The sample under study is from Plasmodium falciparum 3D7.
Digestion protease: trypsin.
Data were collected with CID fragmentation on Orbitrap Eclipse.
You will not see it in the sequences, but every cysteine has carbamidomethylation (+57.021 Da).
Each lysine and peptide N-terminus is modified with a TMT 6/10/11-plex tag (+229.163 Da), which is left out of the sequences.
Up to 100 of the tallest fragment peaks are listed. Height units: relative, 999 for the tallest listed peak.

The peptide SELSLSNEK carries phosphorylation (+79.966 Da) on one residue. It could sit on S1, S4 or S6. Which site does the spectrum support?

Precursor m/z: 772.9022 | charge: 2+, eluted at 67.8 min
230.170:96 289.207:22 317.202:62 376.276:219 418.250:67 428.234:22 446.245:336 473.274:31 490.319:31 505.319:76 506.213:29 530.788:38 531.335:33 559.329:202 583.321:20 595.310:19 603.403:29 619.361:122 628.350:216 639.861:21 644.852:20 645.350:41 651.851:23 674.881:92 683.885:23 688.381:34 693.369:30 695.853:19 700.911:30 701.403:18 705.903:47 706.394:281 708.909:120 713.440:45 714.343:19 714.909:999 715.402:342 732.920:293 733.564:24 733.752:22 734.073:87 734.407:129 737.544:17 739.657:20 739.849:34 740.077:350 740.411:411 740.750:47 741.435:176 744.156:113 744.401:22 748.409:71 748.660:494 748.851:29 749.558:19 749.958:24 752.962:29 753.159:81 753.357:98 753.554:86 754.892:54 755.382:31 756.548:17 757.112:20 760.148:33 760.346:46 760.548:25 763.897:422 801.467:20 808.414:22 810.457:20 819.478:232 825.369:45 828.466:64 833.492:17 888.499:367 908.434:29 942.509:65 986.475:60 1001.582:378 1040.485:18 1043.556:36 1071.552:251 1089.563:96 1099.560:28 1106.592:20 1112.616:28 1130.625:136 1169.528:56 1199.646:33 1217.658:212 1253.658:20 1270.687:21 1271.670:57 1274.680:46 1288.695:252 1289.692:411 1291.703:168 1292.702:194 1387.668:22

Looking at y4 at 706.394 and y5 at 819.478, the match is with S4, not with S6. Putting the modification on S4 matches b1 at 317.202, b2 at 446.245 and b3 at 559.329; putting it on S1 does not. The site of modification is S4; the peptide is SELS(+79.97)LSNEK.

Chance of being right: 99%
Assigned peaks:
763.897	parent-H2O^2
1001.582	y7-H3PO4
888.499	y6-H3PO4
446.245	b2
706.394	y4
1071.552	b8-H3PO4
819.478	y5
376.276	y1
628.350	b4-H3PO4
559.329	b3
741.435	b5-H3PO4
1130.625	y8-H3PO4
619.361	y3
230.170	whole tag
505.319	y2
418.250	a2
942.509	b7-H3PO4
828.466	b6-H3PO4
317.202	b1
986.475	y6
1169.528	b8
688.381	y4-H2O
531.335	a3
908.434	b6-H2O
1099.560	y7
428.234	b2-H2O
289.207	a1
801.467	y5-H2O
1040.485	b7